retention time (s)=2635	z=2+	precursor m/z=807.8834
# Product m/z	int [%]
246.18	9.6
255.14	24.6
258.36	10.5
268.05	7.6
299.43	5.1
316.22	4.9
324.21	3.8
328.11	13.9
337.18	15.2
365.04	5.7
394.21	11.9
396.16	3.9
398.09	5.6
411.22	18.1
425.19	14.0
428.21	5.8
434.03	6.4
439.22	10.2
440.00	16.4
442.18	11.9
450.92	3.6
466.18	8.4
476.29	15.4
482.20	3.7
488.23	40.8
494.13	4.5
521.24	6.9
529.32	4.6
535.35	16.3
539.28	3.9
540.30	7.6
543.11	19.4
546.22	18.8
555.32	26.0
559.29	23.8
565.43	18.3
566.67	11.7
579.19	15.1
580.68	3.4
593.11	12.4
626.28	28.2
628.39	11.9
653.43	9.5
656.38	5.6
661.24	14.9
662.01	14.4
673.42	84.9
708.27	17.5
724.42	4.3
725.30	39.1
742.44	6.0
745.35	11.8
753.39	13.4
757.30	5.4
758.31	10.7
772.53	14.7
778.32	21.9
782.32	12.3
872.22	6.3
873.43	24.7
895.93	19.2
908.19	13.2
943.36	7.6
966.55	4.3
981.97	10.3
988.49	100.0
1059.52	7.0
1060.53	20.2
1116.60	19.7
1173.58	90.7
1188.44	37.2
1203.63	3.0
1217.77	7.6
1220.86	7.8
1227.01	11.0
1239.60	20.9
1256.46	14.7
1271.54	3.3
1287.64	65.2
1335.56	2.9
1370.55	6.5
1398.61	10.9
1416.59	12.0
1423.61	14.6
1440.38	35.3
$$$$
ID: AQQNGGADAENAELAR (confidence 0.99)
Mods: none
Calculated mass: 1613.7394 Da
Mass error: +8.0 ppm
Matched intensity: 49%
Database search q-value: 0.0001
Neutral mass: 1613.752 Da
Order taken from the database: A9-E10, A15-R16
Peak identities:
  246.18 y2
  328.11 b3
  425.19 b4-NH3
  428.21 y8-H2O^2
  442.18 b4
  482.20 b5-NH3
  488.23 y4
  521.24 y10-H2O^2
  539.28 b6-NH3
  559.29 y5
  656.38 y6-NH3
  673.42 y6
  708.27 y14^2
  724.42 b8-H2O
  725.30 b8-NH3
  742.44 b8
  772.53 y15^2
  873.43 y8
  988.49 y9
  1059.52 y10
  1116.60 y11
  1173.58 y12
  1239.60 b13-NH3
  1256.46 b13
  1287.64 y13
  1398.61 y14-NH3
  1423.61 b15-NH3

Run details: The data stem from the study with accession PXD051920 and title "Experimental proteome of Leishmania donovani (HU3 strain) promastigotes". Taxonomy: Leishmania donovani. Mid-log promastigotes lysed in SDS/urea buffer; S-Trap trypsin digestion or short-run SDS-PAGE in-gel digestion with trypsin or chymotrypsin; C18 desalting; nanoLC (180 min gradient, C18) on LTQ-Orbitrap Velos Pro, top-20 DDA with dynamic exclusion. Experimental condition: strain: HU3; material: promastigote cells; time: mid-logarithmic growth phase; medium: RPMI with 10% fetal bovine serum and hemin. Digestion enzyme: trypsin. Data acquired on LTQ Orbitrap Velos. Fragments were measured at unit resolution, so match them within 0.5 m/z.